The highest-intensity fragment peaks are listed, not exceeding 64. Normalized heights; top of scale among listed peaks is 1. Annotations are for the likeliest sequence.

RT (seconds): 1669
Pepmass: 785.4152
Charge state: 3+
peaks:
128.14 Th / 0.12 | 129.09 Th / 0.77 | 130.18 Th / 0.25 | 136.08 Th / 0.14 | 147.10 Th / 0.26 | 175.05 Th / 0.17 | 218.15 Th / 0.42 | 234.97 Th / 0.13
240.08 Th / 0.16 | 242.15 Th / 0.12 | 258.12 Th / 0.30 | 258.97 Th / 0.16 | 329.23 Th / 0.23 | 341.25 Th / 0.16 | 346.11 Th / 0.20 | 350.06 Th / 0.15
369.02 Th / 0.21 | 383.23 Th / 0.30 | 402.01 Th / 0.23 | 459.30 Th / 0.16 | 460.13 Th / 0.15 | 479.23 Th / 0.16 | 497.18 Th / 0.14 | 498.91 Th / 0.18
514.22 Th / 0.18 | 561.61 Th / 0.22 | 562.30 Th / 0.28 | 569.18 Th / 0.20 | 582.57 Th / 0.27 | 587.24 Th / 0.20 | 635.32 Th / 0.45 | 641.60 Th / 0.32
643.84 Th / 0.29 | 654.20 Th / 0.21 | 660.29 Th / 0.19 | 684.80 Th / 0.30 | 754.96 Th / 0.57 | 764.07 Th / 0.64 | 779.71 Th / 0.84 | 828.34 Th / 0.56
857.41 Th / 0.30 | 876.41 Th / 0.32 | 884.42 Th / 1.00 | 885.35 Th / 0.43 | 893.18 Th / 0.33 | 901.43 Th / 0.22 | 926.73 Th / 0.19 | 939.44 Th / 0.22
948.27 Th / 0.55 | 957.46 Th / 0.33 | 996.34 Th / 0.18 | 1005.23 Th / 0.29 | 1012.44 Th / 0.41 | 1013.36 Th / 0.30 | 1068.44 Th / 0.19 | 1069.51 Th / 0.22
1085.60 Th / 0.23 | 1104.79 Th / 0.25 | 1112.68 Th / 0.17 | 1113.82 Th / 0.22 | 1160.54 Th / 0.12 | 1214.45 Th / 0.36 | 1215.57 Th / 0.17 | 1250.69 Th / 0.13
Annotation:
m/z 147.10: y1 +K
m/z 218.15: y2 +A
m/z 346.11: y3 +Q
m/z 459.30: y4 +L
m/z 587.24: y5 +Q
m/z 828.34: y7 +LQ
m/z 957.46: y8 +E
m/z 479.23: y8++
m/z 1085.60: y9 +Q
m/z 1214.45: y10 +E
m/z 857.41: y14++
m/z 383.23: b3 +ILR
m/z 1012.44: b8
m/z 635.32: b10++ +QE
m/z 764.07: b12++ +QE
m/z 948.27: b15++ +LQQ
m/z 1005.23: b16++ +L
m/z 1069.51: b17++ +Q
m/z 1104.79: b18++ +A
m/z 129.09: y1-H2O
m/z 569.18: y5-H2O
m/z 754.96: b12-H2O++
m/z 884.42: b7 or b14++
m/z 939.44: y8-H2O or b15-H2O++
m/z 779.71: p-H2O+++
m/z 1013.36: b8 isotope
m/z 1215.57: y10 isotope
Best match: ILREENEKQEQELQQLQAK - near certain, 99%
Molecular formula: C99H168N30O36
Monoisotopic mass: 2353.2238 Da
Precursor error: +0.0 ppm
Intensity explained: 57%

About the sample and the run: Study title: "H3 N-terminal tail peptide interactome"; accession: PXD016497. The sample was prepared from Xenopus laevis. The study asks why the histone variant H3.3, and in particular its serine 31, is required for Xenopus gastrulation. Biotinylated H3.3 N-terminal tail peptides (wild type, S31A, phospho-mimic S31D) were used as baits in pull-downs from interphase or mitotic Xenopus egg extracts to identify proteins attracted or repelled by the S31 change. Sample conditions: material: egg extract; extract: biotinylated H3.3 N-terminal tail peptide pull-down, streptavidin beads. enzyme=trypsin. Which instrument and fragmentation? Orbitrap Fusion and HCD. Fragment m/z values are accurate only to about 0.5.